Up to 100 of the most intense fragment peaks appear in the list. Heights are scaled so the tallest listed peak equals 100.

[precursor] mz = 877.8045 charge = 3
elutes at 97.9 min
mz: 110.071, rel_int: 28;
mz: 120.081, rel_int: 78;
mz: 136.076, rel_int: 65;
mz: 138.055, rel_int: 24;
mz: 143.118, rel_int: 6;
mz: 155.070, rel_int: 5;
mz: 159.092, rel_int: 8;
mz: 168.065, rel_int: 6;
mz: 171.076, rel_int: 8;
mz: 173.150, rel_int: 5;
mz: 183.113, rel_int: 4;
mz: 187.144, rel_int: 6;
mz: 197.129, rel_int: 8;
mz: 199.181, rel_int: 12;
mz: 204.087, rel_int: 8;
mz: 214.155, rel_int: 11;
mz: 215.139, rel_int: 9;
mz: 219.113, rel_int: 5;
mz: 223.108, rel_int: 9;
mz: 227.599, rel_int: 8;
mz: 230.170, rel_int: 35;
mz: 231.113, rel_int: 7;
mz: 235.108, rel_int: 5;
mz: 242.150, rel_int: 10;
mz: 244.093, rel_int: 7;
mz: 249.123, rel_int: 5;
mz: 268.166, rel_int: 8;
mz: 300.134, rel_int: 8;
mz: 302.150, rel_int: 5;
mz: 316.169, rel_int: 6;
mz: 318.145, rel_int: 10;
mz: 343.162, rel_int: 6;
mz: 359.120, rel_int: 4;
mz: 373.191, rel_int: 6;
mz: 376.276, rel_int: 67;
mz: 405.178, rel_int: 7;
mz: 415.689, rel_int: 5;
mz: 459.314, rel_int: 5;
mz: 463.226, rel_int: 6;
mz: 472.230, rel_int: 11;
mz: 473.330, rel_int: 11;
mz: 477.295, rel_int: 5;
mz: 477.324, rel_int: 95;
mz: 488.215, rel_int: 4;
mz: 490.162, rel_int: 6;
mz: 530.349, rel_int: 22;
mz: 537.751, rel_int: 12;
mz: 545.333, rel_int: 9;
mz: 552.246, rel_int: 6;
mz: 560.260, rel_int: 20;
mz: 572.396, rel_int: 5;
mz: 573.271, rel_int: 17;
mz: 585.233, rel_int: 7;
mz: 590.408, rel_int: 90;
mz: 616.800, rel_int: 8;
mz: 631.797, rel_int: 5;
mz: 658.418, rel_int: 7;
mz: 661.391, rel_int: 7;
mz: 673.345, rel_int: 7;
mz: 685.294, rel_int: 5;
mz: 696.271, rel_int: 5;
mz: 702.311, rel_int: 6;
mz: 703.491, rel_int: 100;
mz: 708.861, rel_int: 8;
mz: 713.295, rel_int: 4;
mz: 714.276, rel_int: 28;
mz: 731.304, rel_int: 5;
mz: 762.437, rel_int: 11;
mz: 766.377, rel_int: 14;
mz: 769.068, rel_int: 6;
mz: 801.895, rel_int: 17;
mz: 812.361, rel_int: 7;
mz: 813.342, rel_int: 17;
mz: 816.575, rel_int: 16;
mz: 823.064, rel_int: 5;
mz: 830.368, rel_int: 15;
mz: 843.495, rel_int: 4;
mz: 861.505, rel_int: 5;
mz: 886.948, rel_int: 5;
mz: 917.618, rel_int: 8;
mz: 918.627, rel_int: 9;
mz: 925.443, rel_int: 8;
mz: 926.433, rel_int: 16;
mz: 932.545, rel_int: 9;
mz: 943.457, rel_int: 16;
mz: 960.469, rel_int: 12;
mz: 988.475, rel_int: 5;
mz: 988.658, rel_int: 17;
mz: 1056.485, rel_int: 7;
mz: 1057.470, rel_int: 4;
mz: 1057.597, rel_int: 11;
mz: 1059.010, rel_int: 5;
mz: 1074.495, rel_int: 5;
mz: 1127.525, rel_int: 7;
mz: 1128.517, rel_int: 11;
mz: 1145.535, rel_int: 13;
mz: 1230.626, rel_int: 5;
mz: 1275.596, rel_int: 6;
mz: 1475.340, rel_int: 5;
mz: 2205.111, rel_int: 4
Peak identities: 376.276 (y1 +K(tmt)); 477.324 (y2 +T); 590.408 (y3 +L); 703.491 (y4 +I); 816.575 (y5 +I); 917.618 (y6 +T); 459.314 (y6^2); 988.658 (y7 +A); 242.150 (b2 +QL); 373.191 (b3 +M); 488.215 (b4 +D); 731.304 (b6 +NE); 830.368 (b7 +V); 943.457 (b8 +L); 1074.495 (b9 +M); 1145.535 (b10 +A); 572.396 (y3-H2O); 661.391 (y10-H2O^2); 585.233 (b5-NH3); 713.295 (b6-H2O); 714.276 (b6-NH3); 812.361 (b7-H2O); 813.342 (b7-NH3); 925.443 (b8-H2O); 926.433 (b8-NH3); 1056.485 (b9-H2O); 1057.470 (b9-NH3); 1127.525 (b10-H2O); 1128.517 (b10-NH3); 214.155 (a2); 187.144 (int TI-CO); 197.129 (int TI-H2O); 215.139 (int TI); 219.113 (int AF); 231.113 (int FT-H2O); 235.108 (int YA); 244.093 (int NE); 249.123 (int FT); 316.169 (int LMA); 343.162 (int NEV); 359.120 (int DNE); 490.162 (int MDNE); 120.081 (imm F); 136.076 (imm Y); 230.170 (tag ion)
Putative peptide: QLMDNEVLMAFTSYATIILTK(tmt), high
Backbone bonds with an ion: 15 of 20; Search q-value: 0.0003; From protein: Microsomal glutathione S-transferase 1 (Mgst1, Q91VS7); Taxon: Mus musculus

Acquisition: Material from Mus musculus was analysed. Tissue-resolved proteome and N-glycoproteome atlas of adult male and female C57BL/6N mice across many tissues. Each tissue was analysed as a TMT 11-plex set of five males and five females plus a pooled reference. Experimental condition: strain: C57BL/6N; sex: male and female mixed in TMT set. Protease for the digest: trypsin. Note that the data were acquired on Orbitrap Exploris 240 with HCD fragmentation.